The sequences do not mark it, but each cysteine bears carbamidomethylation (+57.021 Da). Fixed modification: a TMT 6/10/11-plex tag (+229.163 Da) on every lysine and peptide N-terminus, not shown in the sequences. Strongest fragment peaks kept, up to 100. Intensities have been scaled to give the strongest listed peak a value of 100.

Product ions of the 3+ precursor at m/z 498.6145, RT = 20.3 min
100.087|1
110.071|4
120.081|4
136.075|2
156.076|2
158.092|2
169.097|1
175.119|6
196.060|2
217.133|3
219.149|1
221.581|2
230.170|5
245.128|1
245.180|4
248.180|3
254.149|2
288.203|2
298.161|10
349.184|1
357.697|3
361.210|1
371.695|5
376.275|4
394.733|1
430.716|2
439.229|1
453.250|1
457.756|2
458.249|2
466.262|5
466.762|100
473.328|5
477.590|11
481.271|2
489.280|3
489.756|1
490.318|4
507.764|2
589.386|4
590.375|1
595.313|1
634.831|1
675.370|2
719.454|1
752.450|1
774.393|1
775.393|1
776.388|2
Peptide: NHNFYVNK
Estimated confidence: very strong, 99%
Modifications: only the fixed ones
Calculated monoisotopic mass: 1492.8192 Da
Explained intensity: 20%
Backbone bonds with an ion: 6 of 7
Measured neutral mass: 1492.822 Da
Stretches of unproven order: N1-H2
Matched peaks: 110.071 imm H, 120.081 imm F, 136.075 imm Y, 230.170 whole tag, 298.161 b3++, 371.695 b4++, 376.275 y1, 481.271 b2, 490.318 y2, 589.386 y3, 595.313 b3, 752.450 y4

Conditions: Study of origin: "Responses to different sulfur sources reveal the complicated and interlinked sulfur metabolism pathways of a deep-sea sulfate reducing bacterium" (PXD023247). The origin of the sample is Oceanidesulfovibrio marinus. Sample details: run type: fraction series; strain: CS1; material: cells. Protease for the digest: trypsin. These are HCD spectra acquired on Q Exactive Plus.